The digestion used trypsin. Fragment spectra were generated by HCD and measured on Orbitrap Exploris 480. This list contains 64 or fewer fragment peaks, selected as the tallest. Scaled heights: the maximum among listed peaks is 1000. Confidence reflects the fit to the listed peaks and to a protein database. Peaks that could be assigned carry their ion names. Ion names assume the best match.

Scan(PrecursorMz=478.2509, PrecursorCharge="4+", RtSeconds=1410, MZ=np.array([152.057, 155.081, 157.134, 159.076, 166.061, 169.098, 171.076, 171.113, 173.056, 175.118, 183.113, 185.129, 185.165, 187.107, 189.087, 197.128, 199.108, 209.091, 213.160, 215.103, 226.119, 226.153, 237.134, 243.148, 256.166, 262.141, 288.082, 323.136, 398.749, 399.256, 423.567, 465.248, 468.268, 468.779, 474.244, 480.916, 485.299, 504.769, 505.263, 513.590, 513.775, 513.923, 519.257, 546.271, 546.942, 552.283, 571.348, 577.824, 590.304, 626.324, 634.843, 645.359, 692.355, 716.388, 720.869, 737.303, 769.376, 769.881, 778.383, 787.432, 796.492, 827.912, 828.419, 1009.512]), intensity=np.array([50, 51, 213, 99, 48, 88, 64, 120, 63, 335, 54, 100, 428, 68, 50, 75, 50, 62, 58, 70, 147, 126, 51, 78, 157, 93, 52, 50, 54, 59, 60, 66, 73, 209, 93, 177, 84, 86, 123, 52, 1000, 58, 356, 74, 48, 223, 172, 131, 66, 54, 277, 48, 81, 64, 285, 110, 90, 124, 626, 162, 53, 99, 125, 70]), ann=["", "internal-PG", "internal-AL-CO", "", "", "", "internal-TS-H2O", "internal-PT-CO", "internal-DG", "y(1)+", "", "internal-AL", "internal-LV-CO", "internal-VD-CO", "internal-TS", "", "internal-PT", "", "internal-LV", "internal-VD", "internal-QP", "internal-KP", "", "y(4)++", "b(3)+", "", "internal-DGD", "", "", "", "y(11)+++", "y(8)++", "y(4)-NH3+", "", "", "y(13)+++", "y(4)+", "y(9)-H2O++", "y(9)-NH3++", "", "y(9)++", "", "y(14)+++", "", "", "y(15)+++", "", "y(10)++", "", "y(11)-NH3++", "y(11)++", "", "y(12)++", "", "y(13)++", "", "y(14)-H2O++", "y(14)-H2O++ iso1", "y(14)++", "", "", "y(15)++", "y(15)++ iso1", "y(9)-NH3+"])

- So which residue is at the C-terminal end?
  Arginine, i.e. R.

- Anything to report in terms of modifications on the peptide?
  No.

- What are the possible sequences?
  AALVDGDNKPTSQQPGRR, probability 99%

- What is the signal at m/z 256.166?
  It is b(3)+ at m/z 256.166: the first 3 residues (AAL), charge 1+.